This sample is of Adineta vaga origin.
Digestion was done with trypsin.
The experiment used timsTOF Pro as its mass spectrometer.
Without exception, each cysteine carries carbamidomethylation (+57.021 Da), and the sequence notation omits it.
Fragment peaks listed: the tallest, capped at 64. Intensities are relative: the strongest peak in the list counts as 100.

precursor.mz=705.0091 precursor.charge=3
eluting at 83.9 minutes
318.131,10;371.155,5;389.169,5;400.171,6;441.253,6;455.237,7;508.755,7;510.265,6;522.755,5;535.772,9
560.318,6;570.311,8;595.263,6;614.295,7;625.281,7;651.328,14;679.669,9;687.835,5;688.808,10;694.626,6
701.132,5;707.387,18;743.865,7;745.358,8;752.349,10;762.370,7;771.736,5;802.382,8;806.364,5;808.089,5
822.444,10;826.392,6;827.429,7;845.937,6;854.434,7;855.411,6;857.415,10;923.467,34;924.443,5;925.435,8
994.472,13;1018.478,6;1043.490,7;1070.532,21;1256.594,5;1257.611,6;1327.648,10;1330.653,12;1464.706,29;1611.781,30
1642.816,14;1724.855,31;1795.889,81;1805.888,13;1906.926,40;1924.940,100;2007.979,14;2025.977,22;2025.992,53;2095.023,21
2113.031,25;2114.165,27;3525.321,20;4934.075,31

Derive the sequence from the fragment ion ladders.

Precursor m/z = 705.0091, charge = 3+, neutral mass = 2112.005 Da.

y ladder, starting at 19.018 for water plus a proton, read from the C-terminus:
y? 560.318: +541.300 = an unread stretch
y? 707.387: +147.069 = F
y? 923.467: +216.080 = maybe D + T, or E + S; order not shown
y? 1070.532: +147.065 = F
y? 1256.594: +186.062 = W
y? 1327.648: +71.054 = A
y? 1464.706: +137.058 = H
y? 1611.781: +147.075 = F
y? 1724.855: +113.074 = L/I
y? 1795.889: +71.034 = A
y? 1924.940: +129.051 = E
y? 2025.992: +101.052 = T
Difference between MH+ and the last y ion: 87.02 = S

b ions read from the N-terminal end; the starting point is a proton (1.007):
b? 318.131: +317.124 = maybe M + W; order not shown
b? 389.169: +71.038 = A
b? 857.415: +468.246 = an unread stretch
b? 1043.490: +186.075 = W

Putting the steps together: STEALFHAWF{216.080}F{541.300}. This is not a full sequence. Each L may be isoleucine.

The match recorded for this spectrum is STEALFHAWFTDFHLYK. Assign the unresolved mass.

216.080: TD, 216.075 by calculation
541.300: HLYK, 541.301 by calculation
The whole peptide comes to 2112.011 Da, against 2112.005 measured.

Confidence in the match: high
Matched peaks:
y15: 1924.94
y14: 1795.89
y16: 2025.99
y15-H2O: 1906.93
y7: 923.47
y13: 1724.86
y12: 1611.78
y11: 1464.71
precursor: 2113.03
y8: 1070.53
y5: 707.39
y16-H2O: 2007.98
b3: 318.13
y10: 1327.65
b8: 857.42
y8 2+: 535.77
b9: 1043.49
y13-NH3 2+: 854.43
y4: 560.32
b4-H2O: 371.16
y9: 1256.59
b4: 389.17